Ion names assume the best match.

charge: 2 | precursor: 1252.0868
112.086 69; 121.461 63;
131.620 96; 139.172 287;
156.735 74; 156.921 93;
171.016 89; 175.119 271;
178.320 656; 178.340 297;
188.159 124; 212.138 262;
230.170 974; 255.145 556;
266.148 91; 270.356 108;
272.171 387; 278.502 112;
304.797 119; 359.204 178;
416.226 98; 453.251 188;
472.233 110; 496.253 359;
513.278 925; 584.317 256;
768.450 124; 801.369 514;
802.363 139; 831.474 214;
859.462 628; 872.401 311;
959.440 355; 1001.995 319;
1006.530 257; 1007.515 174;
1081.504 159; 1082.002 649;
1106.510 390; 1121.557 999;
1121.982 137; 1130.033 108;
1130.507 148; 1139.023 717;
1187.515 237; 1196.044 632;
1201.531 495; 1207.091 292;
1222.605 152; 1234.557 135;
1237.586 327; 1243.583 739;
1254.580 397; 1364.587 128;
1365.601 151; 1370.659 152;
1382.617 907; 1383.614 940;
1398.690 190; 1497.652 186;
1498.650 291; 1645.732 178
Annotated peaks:
175.119,y(1)
272.171,y(2)
359.204,y(3)
416.226,y(4)
513.278,y(5)
584.317,y(6)
801.369,y(8)
872.401,y(9)
959.440,y(10)
1106.510,y(11)
1382.617,y(13)
1497.652,y(14)
1081.504,y(17)^2+
859.462,b(5)
1006.530,b(6)
1121.557,b(7)
255.145,y(2)-NH3
496.253,y(5)-NH3
1364.587,y(13)-H2O
1365.601,y(13)-NH3
831.474,a(5)
1243.583,prec-NH3^2+
112.086,immonium R-NH3
230.170,cleaved tag
1383.614,y(13) isotope
1498.650,y(14) isotope
Proposed peptides: {"INNC(+57.02)K(+229.16)FDEFFSAGC(+57.02)APGSPR": 0.99}
Elemental formula: C106[13C]4H164N29[15N]O33S2
Theoretical neutral mass: 2502.1623 Da
Precursor error: -1.3 ppm
Matched intensity: 57%
Bond coverage: 14 of 19
Source protein: Serotransferrin (TF, Q29443)
Protein positions: 494-513
Species: Bos taurus
Neutral mass: 2502.159 Da
Order not fixed by the main ion series: I1-N3, C4-K5, E8-F9, G13-C14

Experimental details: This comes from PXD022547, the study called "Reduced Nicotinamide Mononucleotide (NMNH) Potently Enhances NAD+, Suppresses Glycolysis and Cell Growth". Origin (species): Homo sapiens. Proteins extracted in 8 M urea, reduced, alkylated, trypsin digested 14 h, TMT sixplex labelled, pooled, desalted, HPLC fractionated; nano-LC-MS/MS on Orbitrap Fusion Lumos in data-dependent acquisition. Proteins were proteolysed with trypsin. For these measurements the instrument was Orbitrap Fusion Lumos and fragmentation was done by HCD.